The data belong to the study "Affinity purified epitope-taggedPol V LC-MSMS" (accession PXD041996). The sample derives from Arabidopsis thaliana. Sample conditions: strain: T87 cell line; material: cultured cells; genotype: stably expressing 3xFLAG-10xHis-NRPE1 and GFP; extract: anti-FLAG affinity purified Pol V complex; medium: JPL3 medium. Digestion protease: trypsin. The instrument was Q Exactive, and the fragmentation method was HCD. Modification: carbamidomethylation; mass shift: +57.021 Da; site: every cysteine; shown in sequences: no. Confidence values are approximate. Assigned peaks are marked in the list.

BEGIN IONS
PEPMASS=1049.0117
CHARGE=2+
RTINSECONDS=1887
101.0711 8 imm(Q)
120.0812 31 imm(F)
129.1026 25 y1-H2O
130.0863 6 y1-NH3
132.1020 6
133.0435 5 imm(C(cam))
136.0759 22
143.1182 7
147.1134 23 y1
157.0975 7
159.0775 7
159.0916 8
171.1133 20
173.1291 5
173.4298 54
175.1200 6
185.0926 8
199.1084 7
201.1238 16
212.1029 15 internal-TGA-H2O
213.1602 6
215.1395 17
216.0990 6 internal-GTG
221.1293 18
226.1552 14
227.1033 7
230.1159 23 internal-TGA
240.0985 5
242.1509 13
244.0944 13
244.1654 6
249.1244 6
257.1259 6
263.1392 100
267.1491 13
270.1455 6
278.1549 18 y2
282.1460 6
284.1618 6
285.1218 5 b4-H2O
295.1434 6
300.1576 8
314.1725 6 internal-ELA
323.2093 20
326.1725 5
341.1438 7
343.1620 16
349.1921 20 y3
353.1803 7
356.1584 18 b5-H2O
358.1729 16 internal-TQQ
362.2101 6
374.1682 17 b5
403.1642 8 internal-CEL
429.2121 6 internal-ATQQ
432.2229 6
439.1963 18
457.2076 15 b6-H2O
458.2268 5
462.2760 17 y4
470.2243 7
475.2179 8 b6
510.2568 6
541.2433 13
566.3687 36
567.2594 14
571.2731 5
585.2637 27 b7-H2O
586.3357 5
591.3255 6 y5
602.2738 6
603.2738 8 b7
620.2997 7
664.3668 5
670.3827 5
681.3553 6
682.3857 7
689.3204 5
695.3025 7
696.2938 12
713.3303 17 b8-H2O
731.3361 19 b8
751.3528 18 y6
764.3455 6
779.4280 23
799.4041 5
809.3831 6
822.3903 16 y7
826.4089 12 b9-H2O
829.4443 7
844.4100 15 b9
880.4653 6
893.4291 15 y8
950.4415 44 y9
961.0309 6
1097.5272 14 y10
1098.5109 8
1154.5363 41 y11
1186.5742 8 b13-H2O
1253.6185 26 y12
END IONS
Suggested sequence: SGTGATQQIVGFGAACELAMK, probability 99%
Modifications: only the fixed ones; Formula: C88H145N25O30S2; Calculated mass: 2096.0031 Da; Error: +2.8 ppm; Intensity explained: 44%; Bond coverage: 16 of 20; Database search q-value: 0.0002; Observed mass: 2096.009 Da; Order taken from the database: S1-A5